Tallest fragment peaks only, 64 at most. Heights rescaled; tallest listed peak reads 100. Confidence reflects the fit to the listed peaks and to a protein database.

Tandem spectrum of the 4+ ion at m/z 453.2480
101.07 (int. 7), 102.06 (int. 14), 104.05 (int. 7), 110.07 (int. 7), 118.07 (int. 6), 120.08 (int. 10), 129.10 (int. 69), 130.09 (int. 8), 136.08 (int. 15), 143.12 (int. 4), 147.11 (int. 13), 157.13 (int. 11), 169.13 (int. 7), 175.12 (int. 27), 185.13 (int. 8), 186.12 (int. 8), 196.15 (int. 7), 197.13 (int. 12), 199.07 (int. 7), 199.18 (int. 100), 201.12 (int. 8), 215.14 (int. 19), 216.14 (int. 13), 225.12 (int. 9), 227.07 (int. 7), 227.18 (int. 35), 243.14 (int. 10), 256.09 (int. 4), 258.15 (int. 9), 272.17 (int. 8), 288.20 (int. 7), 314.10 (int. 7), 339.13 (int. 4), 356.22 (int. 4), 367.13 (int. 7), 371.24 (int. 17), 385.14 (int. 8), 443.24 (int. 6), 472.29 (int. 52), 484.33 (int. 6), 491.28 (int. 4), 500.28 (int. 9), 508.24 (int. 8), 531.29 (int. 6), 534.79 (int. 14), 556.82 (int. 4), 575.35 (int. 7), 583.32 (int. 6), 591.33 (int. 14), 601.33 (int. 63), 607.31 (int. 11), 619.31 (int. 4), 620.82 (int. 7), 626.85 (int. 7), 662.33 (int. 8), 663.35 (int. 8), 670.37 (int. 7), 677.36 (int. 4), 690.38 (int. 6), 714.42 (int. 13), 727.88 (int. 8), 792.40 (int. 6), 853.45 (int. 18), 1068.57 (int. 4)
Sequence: LLEDSALSKYDATKQK
Estimated probability: 99%
Chemical formula: C79H132N20O28 | Calculated monoisotopic mass: 1808.9520 Da | Precursor mass error: +6.0 ppm | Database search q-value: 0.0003 | Protein: SWI/SNF-related matrix-associated actin-dependent regulator of chromatin subfamily D member 1 (SMARCD1, Q96GM5) | Organism: Homo sapiens | Measured neutral mass: 1808.963 Da
Peak labels:
m/z 101.07: Imm-Q
m/z 102.06: Imm-E
m/z 129.10: y1-H2O+
m/z 130.09: y1-NH3+
m/z 136.08: Imm-Y
m/z 147.11: y1+
m/z 199.18: a2+
m/z 227.18: b2+
m/z 258.15: y2-NH3+
m/z 356.22: b3+
m/z 491.28: y8++
m/z 534.79: y9++
m/z 575.35: y5+
m/z 591.33: y10++
m/z 626.85: y11++
m/z 670.37: y12++
m/z 690.38: y6+
m/z 727.88: y13++
m/z 792.40: y14++
m/z 853.45: y7+
m/z 1068.57: y9+

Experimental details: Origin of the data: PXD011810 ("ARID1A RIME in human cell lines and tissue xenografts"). Species sampled: Homo sapiens. Recorded for this sample: treatment: BRG1 immunoprecipitation; extract: chromatin-bound proteins (RIME); method: Q Exactive HF, data-dependent MS2, label-free. Cleaved with trypsin. Fragmentation by HCD.